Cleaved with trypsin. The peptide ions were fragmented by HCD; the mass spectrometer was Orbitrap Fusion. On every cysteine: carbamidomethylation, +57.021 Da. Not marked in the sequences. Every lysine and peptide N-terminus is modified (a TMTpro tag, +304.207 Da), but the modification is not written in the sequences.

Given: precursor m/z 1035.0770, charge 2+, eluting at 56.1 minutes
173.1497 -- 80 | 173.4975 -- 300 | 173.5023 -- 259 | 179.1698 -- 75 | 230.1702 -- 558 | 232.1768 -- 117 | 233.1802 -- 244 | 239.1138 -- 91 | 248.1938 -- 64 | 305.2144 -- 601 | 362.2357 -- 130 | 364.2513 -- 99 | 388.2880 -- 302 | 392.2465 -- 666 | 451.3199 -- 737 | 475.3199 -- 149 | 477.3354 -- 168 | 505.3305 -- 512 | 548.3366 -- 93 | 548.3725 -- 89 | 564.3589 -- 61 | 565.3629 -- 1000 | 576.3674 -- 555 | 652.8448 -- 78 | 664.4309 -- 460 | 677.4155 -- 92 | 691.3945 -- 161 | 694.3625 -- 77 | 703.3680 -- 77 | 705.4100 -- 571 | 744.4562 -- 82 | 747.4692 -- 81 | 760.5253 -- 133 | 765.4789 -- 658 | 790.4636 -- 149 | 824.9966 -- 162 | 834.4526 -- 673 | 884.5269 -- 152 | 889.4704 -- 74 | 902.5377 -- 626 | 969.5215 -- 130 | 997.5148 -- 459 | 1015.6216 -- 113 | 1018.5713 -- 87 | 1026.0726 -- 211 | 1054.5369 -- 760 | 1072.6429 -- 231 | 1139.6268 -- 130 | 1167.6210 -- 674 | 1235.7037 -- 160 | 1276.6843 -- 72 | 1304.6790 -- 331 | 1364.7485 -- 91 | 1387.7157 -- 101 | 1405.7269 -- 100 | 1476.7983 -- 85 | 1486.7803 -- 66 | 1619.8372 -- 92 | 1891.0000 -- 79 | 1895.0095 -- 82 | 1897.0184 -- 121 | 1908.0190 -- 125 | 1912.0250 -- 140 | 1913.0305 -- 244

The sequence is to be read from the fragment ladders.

At charge 2+, a precursor m/z of 1035.0770 gives a neutral mass of 2068.139 Da.

Starting from water plus a proton (19.018), the y series reads from the C-terminus:
y1 451.3199: +432.3021 = K(+304.21)
y2 565.3629: +114.0430 = N
y3 664.4309: +99.0680 = V
y4 765.4789: +101.0480 = T
y5 902.5377: +137.0588 = H
y6 1015.6216: +113.0839 = L/I
y7 1072.6429: +57.0213 = G
y8 1235.7037: +163.0608 = Y
y9 1364.7485: +129.0448 = E
Remainder from the last y ion to MH+: 704.40 = residues left unassigned

b ladder from the N-terminus, baseline proton = 1.007:
b1 392.2465: +391.2392 = S with the terminal +304.21
b2 505.3305: +113.0840 = L/I
b3 576.3674: +71.0369 = A
b4 705.4100: +129.0426 = E
b5 834.4526: +129.0426 = E
b6 997.5148: +163.0622 = Y
b7 1054.5369: +57.0221 = G
b8 1167.6210: +113.0841 = L/I
b9 1304.6790: +137.0580 = H
b10 1405.7269: +101.0479 = T
Between the last b ion and the whole peptide (MH+ - H2O): 645.41 = residues left unassigned

Matched peptide: SLAEEYGLHTVNK. Calculated mass: 2068.145 Da. The mass differences alone cannot distinguish L from I.

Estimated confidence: secure
Assignments: 565.3629 -> y2, 1054.5369 -> b7, 451.3199 -> y1, 1167.6210 -> b8, 834.4526 -> b5, 392.2465 -> b1, 765.4789 -> y4, 902.5377 -> y5, 305.2144 -> tag ion, 705.4100 -> b4, 576.3674 -> b3, 505.3305 -> b2, 664.4309 -> y3, 997.5148 -> b6, 1304.6790 -> b9, 1072.6429 -> y7, 1026.0726 -> p-H2O++, 477.3354 -> a2, 1235.7037 -> y8, 884.5269 -> y5-H2O, 969.5215 -> a6, 1139.6268 -> a8, 1015.6216 -> y6, 1387.7157 -> b10-H2O, 1405.7269 -> b10, 364.2513 -> a1, 548.3366 -> y2-NH3, 677.4155 -> a4, 239.1138 -> internal HT, 1364.7485 -> y9, 548.3725 -> a3, 747.4692 -> y4-H2O, 652.8448 -> b9++, 703.3680 -> b10++, 694.3625 -> b10-H2O++, 1276.6843 -> a9, 1486.7803 -> b11-H2O